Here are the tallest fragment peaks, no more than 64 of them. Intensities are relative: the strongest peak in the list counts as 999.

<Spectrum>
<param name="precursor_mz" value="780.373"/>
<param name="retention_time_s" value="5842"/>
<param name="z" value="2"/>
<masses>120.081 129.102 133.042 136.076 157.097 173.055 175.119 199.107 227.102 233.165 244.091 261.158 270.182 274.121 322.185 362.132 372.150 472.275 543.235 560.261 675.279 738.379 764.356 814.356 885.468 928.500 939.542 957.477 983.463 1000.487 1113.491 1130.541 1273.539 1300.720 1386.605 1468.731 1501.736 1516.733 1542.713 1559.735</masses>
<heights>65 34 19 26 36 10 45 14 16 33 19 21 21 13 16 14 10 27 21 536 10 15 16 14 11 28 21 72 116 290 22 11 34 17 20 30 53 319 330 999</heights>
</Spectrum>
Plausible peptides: {"[+43.0058]-LLC[+57.0215]EGLRDPQC[+57.0215]R": "90%"}
Mods: carbamylation on the N-terminus, carbamidomethylation on C3 and carbamidomethylation on C11
Calculated monoisotopic mass: 1558.7344 Da
Share of listed intensity explained: 64%
Organism: Rattus norvegicus
Precursor neutral mass: 1558.731 Da
Order taken from the database: E4-R7, P9-C11
Ion assignments: 175.12 y1, 560.26 y4, 675.28 y5, 1130.54 y9, 157.10 b1, 270.18 b2, 885.47 b7, 1000.49 b8, 543.24 y4-17, 814.36 y6-17, 1273.54 y10-17, 983.46 b8-17, 129.10 a1, 1559.74 parent, 133.04 Imm-C(cam)

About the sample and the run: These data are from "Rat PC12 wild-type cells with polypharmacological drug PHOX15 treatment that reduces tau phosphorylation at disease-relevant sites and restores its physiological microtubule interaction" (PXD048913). Organism of origin: Rattus norvegicus. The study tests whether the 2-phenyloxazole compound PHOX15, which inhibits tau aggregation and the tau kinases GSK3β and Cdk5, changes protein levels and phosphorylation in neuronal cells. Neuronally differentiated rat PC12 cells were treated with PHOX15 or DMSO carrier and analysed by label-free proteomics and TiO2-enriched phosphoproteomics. Digested with trypsin. Spectrometer: Q Exactive.